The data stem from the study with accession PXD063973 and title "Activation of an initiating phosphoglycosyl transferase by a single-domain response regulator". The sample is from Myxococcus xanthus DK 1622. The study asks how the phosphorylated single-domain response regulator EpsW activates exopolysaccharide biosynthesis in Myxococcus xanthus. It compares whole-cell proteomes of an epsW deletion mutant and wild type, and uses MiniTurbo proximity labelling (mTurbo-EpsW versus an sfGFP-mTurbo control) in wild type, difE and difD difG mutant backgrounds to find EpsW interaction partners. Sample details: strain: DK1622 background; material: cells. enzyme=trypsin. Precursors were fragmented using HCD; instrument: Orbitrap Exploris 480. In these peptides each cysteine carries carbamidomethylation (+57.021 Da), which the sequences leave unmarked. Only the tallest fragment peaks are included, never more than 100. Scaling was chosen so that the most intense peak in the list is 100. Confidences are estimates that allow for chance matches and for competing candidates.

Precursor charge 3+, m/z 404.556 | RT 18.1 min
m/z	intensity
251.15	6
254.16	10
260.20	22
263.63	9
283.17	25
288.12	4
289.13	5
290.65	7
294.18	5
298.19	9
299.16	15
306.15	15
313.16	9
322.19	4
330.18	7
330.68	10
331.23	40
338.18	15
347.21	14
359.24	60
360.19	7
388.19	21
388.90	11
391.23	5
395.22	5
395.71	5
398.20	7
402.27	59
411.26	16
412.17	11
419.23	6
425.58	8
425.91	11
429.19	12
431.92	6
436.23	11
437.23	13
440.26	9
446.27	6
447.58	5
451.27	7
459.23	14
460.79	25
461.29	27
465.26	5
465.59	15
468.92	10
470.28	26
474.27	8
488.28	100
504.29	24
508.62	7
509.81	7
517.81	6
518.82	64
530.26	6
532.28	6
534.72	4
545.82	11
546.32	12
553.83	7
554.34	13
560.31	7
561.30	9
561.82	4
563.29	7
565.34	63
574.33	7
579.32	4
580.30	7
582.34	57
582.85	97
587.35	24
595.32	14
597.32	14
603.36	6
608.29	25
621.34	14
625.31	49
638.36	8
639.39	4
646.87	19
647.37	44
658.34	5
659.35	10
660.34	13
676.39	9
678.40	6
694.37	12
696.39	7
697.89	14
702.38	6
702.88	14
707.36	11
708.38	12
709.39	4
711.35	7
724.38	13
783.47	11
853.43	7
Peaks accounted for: no assignments
Best hit: unknown
Observed mass: 1210.646 Da